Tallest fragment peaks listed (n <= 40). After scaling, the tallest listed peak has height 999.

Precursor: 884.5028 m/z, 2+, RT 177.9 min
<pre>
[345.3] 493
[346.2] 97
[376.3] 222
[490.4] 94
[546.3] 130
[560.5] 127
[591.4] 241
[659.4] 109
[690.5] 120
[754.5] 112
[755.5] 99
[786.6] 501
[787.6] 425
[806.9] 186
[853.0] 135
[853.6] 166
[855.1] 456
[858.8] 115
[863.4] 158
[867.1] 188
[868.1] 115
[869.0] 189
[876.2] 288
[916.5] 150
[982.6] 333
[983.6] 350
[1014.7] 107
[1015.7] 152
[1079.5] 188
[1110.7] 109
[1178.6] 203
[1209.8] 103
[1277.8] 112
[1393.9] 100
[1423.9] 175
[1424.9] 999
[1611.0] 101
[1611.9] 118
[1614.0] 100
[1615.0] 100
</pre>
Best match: (tmt)-N(deam)FYVEVPELAK(tmt), 0.95
Formula: C78[13C]8H132N14[15N]2O23 | Precursor error: +2.8 ppm | Bond coverage: 6 of 10 | Protein's organism: Homo sapiens | Neutral mass: 1766.991 Da
Peak labels:
345.3	b1
376.3	y1
560.5	y3
754.5	b4
786.6	y5
982.6	b6
1014.7	y7
1079.5	b7
1423.9	y10

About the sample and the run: The sample was taken from Homo sapiens. The sample: run type: fraction series; strain: Jurkat; material: cells; health: T-cell acute lymphoblastic leukemia cell line; time: 4 hours; tmt channels: vehicle (DMSO) x3, ALV1 1 µM, ALV2 1 µM; fraction: 17. The proteins had been digested by trypsin. Spectra were recorded on Orbitrap Fusion Lumos using CID fragmentation. Fragment masses are of low resolution, good to about 0.5 m/z.